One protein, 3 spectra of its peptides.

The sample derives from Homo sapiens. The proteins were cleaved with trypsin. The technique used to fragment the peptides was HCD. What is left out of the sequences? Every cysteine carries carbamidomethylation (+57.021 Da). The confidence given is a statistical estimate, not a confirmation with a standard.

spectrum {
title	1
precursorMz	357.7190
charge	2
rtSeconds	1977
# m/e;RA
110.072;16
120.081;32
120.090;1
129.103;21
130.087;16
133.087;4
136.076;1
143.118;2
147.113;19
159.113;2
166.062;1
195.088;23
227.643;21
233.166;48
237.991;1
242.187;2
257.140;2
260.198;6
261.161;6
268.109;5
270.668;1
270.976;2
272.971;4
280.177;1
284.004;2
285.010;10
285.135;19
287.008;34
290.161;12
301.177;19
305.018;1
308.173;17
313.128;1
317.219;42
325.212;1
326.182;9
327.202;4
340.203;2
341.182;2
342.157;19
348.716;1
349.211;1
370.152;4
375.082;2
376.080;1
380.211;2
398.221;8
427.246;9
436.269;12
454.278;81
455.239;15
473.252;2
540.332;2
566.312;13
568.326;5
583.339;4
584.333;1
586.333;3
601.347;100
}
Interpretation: IFHGLK, 98%
Peaks accounted for: y1+ at 147.113; y2+ at 260.198; y3+ at 317.219; y4+ at 454.278; y4++ at 227.643; y5+ at 601.347; y5++ at 301.177; b2+ at 261.161; b3+ at 398.221; b4+ at 455.239; b5+ at 568.326; y1-H2O+ at 129.103; y1-NH3+ at 130.087; y2-H2O+ at 242.187; y4-H2O+ at 436.269; b3-H2O+ at 380.211; a2+ at 233.166; a4+ at 427.246; a5+ at 540.332; precursor-H2O++ at 348.716; int. HG at 195.088; int. FH-CO at 257.140; int. FH at 285.135; int. HGL at 308.173; int. FHG at 342.157; imm H at 110.072; imm F at 120.081

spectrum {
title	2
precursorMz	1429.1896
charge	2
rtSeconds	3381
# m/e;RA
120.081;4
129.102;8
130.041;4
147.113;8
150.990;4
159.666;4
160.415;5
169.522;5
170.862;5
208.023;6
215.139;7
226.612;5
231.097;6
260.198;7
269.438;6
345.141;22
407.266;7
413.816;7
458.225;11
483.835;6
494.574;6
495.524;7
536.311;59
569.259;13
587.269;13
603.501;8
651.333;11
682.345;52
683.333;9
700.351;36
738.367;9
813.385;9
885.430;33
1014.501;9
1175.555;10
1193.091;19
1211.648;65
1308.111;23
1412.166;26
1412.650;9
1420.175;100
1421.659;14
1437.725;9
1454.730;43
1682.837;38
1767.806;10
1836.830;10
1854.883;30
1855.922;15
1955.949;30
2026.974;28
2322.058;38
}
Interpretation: EITENLMATGDLDQDGRISFDEFIK, 99%
Peaks accounted for: y1+ at 147.113; y2+ at 260.198; y3+ at 407.266; y4+ at 536.311; y5+ at 651.333; y7+ at 885.430; y10+ at 1211.648; y12+ at 1454.730; y14+ at 1682.837; y16+ at 1854.883; y17+ at 1955.949; y18+ at 2026.974; y21++ at 1193.091; y23++ at 1308.111; b5+ at 587.269; b6+ at 700.351; b21+ at 2322.058; y1-H2O+ at 129.102; y12-NH3+ at 1437.725; b5-H2O+ at 569.259; b6-H2O+ at 682.345; b6-NH3+ at 683.333; b7-H2O+ at 813.385; a2+ at 215.139; precursor-H2O++ at 1420.175; int. TE at 231.097; int. TEN at 345.141; int. ITEN at 458.225; imm F at 120.081

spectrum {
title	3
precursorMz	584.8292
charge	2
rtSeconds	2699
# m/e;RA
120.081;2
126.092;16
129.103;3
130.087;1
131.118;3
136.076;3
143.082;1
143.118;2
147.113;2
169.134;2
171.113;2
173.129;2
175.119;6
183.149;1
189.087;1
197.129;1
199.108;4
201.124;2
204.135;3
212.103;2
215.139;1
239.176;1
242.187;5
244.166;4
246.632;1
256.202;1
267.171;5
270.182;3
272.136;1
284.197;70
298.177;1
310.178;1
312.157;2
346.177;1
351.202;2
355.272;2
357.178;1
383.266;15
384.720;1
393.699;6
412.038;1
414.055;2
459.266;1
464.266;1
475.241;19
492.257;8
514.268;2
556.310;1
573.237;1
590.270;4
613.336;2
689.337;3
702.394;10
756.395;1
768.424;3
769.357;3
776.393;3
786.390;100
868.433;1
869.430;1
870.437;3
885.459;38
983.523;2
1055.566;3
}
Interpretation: [+42.0106]-IKVPVDWNR, 85% or IK[+42.0106]VPVDWNR, 15%
The site of the modification is ambiguous.
Peaks accounted for (first sequence): y1+ at 175.119; y3+ at 475.241; y4+ at 590.270; y5+ at 689.337; y6+ at 786.390; y6++ at 393.699; y7+ at 885.459; b2+ at 284.197; b3+ at 383.266; y2-NH3+ at 272.136; y4-NH3+ at 573.237; y6-NH3+ at 769.357; y7-NH3+ at 868.433; b2-NH3+ at 267.171; a2+ at 256.202; a3+ at 355.272; int. VP-CO at 169.134; int. VP at 197.129; int. PVD at 312.157; y7-NH3+ M+1 at 869.430

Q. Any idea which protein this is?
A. Plastin-2 (LCP1, P13796).

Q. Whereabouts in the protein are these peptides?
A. EITENLMATGDLDQDGRISFDEFIK (52-76), IFHGLK (77-82), IKVPVDWNR (433-441).

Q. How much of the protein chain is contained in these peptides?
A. 6% (40 of 627 residues).